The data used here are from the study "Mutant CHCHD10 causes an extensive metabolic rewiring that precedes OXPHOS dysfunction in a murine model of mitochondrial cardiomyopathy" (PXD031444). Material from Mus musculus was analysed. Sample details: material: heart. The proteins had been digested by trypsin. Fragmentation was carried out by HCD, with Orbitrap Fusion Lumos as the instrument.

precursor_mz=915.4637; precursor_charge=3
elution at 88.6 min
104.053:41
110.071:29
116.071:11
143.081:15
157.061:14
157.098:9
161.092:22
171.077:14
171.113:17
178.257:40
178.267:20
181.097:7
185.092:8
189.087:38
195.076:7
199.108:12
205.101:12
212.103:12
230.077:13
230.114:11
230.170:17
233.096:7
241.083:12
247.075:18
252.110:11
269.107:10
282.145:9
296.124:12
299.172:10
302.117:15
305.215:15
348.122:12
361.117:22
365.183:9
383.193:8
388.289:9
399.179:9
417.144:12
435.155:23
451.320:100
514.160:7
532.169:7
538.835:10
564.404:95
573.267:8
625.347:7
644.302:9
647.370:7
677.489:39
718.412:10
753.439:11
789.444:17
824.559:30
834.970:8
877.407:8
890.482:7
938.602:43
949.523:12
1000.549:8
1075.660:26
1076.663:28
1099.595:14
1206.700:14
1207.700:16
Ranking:
1) STMDNPTTTQYANLMHNFILK[+304.2071], 0.90
Modifications: a TMTpro tag on K21; Formula: C114[13C]7H191N29[15N]2O37S2; Monoisotopic mass: 2743.3634 Da; Precursor mass error: +2.1 ppm; Intensity explained: 70%; Cleavages seen: 9 of 20; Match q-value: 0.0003; Taxon: Mus musculus; Residues the ladder does not order: S1-T2, M3-D4, N5-L14
Peak assignments:
104.053:41 imm. M
110.071:29 imm. H
116.071:11 unassigned
143.081:15 unassigned
157.061:14 unassigned
157.098:9 unassigned
161.092:22 a2
171.077:14 b2-H2O
171.113:17 int(PT-CO)
178.257:40 unassigned
178.267:20 unassigned
181.097:7 int(PT-H2O)
185.092:8 unassigned
189.087:38 b2
195.076:7 unassigned
199.108:12 int(PT)
205.101:12 int(TM-CO)
212.103:12 int(NP)
230.077:13 int(DN)
230.114:11 int(TQ)
230.170:17 unassigned
233.096:7 int(TM)
241.083:12 unassigned
247.075:18 int(MD)
252.110:11 int(HN)
269.107:10 int(MH)
282.145:9 unassigned
296.124:12 unassigned
299.172:10 int(ANL)
302.117:15 b3-H2O
305.215:15 cleaved tag
348.122:12 int(TMD)
361.117:22 int(MDN)
365.183:9 unassigned
383.193:8 unassigned
388.289:9 unassigned
399.179:9 int(HNF)
417.144:12 b4-H2O
435.155:23 b4
451.320:100 y1
514.160:7 unassigned
532.169:7 b5-NH3
538.835:10 unassigned
564.404:95 y2
573.267:8 unassigned
625.347:7 unassigned
644.302:9 unassigned
647.370:7 unassigned
677.489:39 y3
718.412:10 unassigned
753.439:11 unassigned
789.444:17 unassigned
824.559:30 y4
834.970:8 unassigned
877.407:8 unassigned
890.482:7 unassigned
938.602:43 y5
949.523:12 unassigned
1000.549:8 unassigned
1075.660:26 y6
1076.663:28 y6 isotope
1099.595:14 unassigned
1206.700:14 y7
1207.700:16 y7 isotope